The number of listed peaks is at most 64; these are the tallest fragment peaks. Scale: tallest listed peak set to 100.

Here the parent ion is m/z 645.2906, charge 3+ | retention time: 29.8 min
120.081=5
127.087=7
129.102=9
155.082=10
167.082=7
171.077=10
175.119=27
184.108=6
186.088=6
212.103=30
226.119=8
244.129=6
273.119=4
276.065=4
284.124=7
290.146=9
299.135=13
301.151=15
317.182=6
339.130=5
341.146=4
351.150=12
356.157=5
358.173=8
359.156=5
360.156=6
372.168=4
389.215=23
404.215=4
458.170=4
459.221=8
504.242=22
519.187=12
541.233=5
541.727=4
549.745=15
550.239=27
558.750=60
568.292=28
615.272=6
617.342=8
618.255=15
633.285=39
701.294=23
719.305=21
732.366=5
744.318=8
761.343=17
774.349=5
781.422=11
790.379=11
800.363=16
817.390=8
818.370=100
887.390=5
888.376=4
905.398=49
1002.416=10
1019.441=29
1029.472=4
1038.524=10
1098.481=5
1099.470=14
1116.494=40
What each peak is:
  171.077 b3-H2O^2+
  175.119 y1
  184.108 int. PN-CO
  186.088 int. GQ
  212.103 int. PN
  226.119 b2-H2O
  244.129 b2
  273.119 y2-NH3
  276.065 int. N(+0.98)C(+57.02)
  290.146 y2
  299.135 int. PNS
  341.146 b3-H2O
  351.150 b6-H2O^2+
  356.157 int. PNSG
  359.156 b3
  360.156 b6^2+
  372.168 y6-H2O^2+
  389.215 y3
  504.242 y4
  519.187 b4
  549.745 b10-H2O^2+
  550.239 b10-NH3^2+
  558.750 b10^2+
  615.272 y5-H2O
  618.255 b5
  633.285 y5
  701.294 b6-H2O
  719.305 b6
  744.318 y6-NH3
  761.343 y6
  790.379 a7
  800.363 b7-H2O
  818.370 b7
  887.390 y8-H2O
  888.376 y8-NH3
  905.398 y8
  1002.416 y9-NH3
  1019.441 y9
  1029.472 b9
  1098.481 b10-H2O
  1099.470 b10-NH3
  1116.494 b10
Match: KDN(+0.98)C(+57.02)VTVPNSGQEDVDR (near certain, 98%)
Elemental formula: C76H124N24O33S
Theoretical neutral mass: 1932.8483 Da
Error: +0.8 ppm
Bonds covered: 15 of 16
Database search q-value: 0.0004
Residues whose order the peaks leave open: K1-D2

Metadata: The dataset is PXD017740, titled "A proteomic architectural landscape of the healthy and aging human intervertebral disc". The biological source of the sample is Homo sapiens. Recorded for this sample: material: intervertebral disc; extract: 4M guanidine hydrochloride extract, tryptic peptides; fraction: high pH reversed-phase fraction 2. Digestion enzyme: trypsin. Mass spectrometer: Orbitrap Fusion Lumos. Fragmentation method: HCD.